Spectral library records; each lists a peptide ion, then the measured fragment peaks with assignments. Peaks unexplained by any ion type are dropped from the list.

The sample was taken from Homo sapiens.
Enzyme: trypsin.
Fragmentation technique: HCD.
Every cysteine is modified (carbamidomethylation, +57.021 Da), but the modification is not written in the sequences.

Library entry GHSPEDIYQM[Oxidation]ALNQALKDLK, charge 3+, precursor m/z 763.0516
101.0712	109	immonium Q
110.0716	120	immonium H
129.1021	326	y1-H2O
130.0859	93	y1-NH3
136.0754	400	immonium Y
147.1124	228	y1
167.0922	196	a2
195.0874	999	b2
242.1852	54	y2-H2O
260.1963	323	y2
264.1089	236	b3-H2O
282.1194	534	b3
292.1289	79	int(YQ)
342.1272	125	int(PED)
375.2225	116	y3
429.1608	72	int(SPED)
455.2132	57	int(PEDI)
503.3208	125	y4
616.4048	82	y5
623.2430	75	b6
687.4367	99	y6
718.3084	95	b7-H2O
736.3207	168	b7
815.4911	56	y7
899.3864	84	b8
929.5431	247	y8
971.5142	111	y17-CH4SO^2
1003.5149	189	y17^2
1015.0294	91	y18-CH4SO^2
1042.6301	106	y9
1047.0317	128	y18^2
1113.6626	105	y10
1260.7101	63	y11
Est. probability: 0.99

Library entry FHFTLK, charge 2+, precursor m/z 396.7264
110.0727	251	immonium H
120.0822	451	immonium F
129.1036	379	y1-H2O
130.0876	321	y1-NH3
147.1142	357	y1
221.1302	26	int(FT-CO)
231.1151	61	int(FT-H2O)
242.1879	36	y2-H2O
249.1253	79	int(FT)
257.1421	301	a2
260.1992	211	y2
285.1372	999	b2
314.1860	15	y5-H2O^2
323.1926	806	y5^2
361.2479	148	y3
368.1749	42	int(HFT-H2O)
386.1863	82	int(HFT)
432.2068	176	b3
490.3074	116	y4-H2O
499.2708	83	int(HFTL)
508.3178	585	y4
515.2440	143	b4-H2O
533.2552	122	b4
627.3646	35	y5-H2O
628.3345	42	b5-H2O
645.3777	225	y5
Est. probability: 0.99

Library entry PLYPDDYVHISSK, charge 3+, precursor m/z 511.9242
110.0715	276	immonium H
129.1021	210	y1-H2O
130.0863	131	y1-NH3
136.0755	823	immonium Y
147.1126	185	y1
183.1490	999	a2
185.0918	98	int(PD-CO)
211.1438	654	b2
213.0868	113	int(PD)
223.1550	90	int(HI-CO)
234.1443	130	y2
251.1497	113	int(HI)
277.1548	60	y5-H2O^2
286.1626	62	y5^2
321.1762	267	y3
328.1133	166	int(PDD)
374.2072	140	b3
434.2600	151	y4
491.1765	167	int(YPDD)
571.3190	325	y5
571.7761	50	y10-H2O^2
580.7818	400	y10^2
590.2414	58	int(PDDYV)
662.3168	50	y11^2
662.8154	64	y11^2 isotope
670.3878	136	y6
701.3120	89	b6
727.3022	108	int(PDDYVH)
833.4526	116	y7
948.4785	142	y8
1063.5035	254	y9
1160.5551	185	y10
Est. probability: 0.99